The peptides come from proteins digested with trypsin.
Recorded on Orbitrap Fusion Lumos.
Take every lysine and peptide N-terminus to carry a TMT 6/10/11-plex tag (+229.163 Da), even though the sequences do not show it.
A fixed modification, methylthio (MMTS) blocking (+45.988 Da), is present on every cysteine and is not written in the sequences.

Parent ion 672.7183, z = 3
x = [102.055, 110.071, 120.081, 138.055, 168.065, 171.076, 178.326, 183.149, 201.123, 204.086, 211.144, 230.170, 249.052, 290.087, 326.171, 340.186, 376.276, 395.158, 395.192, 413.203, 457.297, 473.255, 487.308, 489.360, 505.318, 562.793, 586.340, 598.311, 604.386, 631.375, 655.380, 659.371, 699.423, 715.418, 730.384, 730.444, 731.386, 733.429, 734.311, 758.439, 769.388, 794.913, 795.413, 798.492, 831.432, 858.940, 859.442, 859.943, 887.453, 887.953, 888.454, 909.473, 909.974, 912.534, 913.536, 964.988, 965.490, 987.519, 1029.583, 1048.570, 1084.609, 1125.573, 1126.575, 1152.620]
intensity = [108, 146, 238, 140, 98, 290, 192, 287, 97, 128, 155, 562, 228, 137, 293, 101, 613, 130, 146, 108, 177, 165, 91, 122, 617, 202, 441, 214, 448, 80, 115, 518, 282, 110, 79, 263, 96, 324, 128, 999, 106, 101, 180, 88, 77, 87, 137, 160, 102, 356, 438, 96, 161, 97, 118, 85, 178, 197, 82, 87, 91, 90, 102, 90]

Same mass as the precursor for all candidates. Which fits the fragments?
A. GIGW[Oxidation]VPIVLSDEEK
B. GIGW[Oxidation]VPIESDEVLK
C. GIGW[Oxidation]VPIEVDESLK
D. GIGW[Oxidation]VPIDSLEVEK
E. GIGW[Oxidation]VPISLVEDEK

Final answer: D, GIGW[Oxidation]VPIDSLEVEK.

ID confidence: 90%
Peak annotations: 758.439 [b5], 505.318 [y2], 376.276 [y1], 230.170 [cleaved tag], 659.371 [b4], 604.386 [y3], 733.429 [y4], 326.171 [PID internal], 730.444 [a5], 457.297 [b3], 715.418 [y4-H2O], 413.203 [PIDS internal], 102.055 [Imm-E], 487.308 [y2-H2O], 1152.620 [b9-H2O], 1048.570 [y7], 631.375 [a4]